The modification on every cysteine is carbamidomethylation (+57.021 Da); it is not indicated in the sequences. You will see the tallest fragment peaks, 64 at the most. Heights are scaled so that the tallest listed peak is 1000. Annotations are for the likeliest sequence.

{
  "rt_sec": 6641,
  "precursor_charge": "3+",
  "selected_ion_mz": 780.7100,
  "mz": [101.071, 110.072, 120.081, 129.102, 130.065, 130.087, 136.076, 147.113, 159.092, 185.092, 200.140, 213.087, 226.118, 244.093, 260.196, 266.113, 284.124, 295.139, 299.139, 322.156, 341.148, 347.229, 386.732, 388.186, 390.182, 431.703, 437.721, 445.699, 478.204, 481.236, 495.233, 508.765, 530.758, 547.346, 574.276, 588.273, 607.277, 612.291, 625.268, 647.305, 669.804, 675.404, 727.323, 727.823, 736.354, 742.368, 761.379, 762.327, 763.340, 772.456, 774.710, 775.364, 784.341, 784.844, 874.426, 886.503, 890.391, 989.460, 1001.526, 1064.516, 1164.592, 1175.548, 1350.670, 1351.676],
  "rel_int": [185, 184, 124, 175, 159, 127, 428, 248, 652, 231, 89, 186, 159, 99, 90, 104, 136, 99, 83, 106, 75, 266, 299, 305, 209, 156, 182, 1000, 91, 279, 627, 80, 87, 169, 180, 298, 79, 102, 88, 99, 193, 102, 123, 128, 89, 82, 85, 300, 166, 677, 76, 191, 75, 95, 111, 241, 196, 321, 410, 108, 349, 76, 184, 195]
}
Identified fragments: b(8) 2+ = 445.70; y(7) = 772.46; Imm-W = 159.09; b(9) 2+ = 495.23; Imm-Y = 136.08; y(9) = 1001.53; y(10) = 1164.59; b(9) = 989.46; b(7) = 762.33; y(7) 2+ = 386.73; b(10) 2+ = 588.27; y(3) = 347.23; y(1) = 147.11; y(8) = 886.50; a(2) = 185.09; b(8) = 890.39; y(11) isotope = 1351.68; b(11) 2+ = 669.80; b(2) = 213.09; Imm-Q = 101.07; Imm-H = 110.07; y(11) = 1350.67; y(1)-H2O = 129.10; y(5) = 547.35; int. PQ = 226.12; b(3) = 284.12; b(12) 2+ isotope = 727.82; y(1)-NH3 = 130.09; Imm-F = 120.08; b(12) 2+ = 727.32; b(3)-H2O = 266.11; y(6) = 675.40; int. PAGHFH = 647.31; b(13) 2+ isotope = 784.84; b(5) = 478.20; y(2) = 260.20; b(6) = 625.27; b(10) = 1175.55; p-NH3 3+ = 774.71; b(13) 2+ = 784.34; b(4) = 341.15
What it could be:
* DPAGHFHQVWYDNPQSISLK picked at isotope +1: strong, 90%
Calculated monoisotopic mass: 2338.1131 Da
Cleavages seen: 17 of 19
Protein: Di-N-acetylchitobiase (CTBS, Q01459)
Residues: 320-339
Precursor neutral mass: 2339.108 Da (M+1 peak)
Residues the ladder does not order: D1-P2, S16-I17

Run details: Source species: Homo sapiens. Recorded for this sample: material: prostate tissue, FFPE radical prostatectomy; method: Super-SILAC spike-in standard, Q Exactive; extract: whole cell protein extract, FASP digest, SAX fractionation. The protease used was trypsin. Fragmentation by HCD.